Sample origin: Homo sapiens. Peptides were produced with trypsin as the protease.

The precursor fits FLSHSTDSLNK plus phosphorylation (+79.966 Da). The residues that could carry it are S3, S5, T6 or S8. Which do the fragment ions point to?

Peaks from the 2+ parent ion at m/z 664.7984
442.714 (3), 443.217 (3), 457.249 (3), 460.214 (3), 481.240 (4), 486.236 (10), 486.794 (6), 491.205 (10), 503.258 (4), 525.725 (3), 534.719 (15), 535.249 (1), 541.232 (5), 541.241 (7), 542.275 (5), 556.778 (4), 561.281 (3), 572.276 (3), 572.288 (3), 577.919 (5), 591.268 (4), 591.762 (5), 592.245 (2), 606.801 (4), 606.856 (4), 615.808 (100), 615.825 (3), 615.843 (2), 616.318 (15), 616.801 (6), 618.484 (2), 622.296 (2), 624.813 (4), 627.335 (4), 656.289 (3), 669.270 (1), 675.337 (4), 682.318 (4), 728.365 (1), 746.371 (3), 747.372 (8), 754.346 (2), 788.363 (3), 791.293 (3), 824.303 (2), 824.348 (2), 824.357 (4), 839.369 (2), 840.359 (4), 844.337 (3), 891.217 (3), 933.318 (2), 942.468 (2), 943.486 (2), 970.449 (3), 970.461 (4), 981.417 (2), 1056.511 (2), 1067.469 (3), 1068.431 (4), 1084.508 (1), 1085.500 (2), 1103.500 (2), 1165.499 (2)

S8 bears the modification, and the peptide is FLSHSTDS[+79.9663]LNK. Supporting ion data: y4 at 541.241 and b7 at 788.363. Fit: S8, not T6. For y4 at 541.241, b5 at 572.288 and b7 at 788.363, S8 gives a match and placement on S5 gives none. Putting the modification on S8 matches y8++ at 491.205, y4 at 541.241 and y7 at 844.337; putting it on S3 does not.

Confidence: 0.99
Matched peaks: 615.808 [precursor-H3PO4++], 534.719 [b9++], 491.205 [y8++], 541.241 [y4], 542.275 [y10-H3PO4++], 591.268 [y10++], 1068.431 [b9], 970.461 [b9-H3PO4], 844.337 [y7], 788.363 [b7], 572.288 [b5], 525.725 [b9-H2O++], 746.371 [y7-H3PO4], 656.289 [precursor-NH3++], 981.417 [y8], 1084.508 [b10-H3PO4]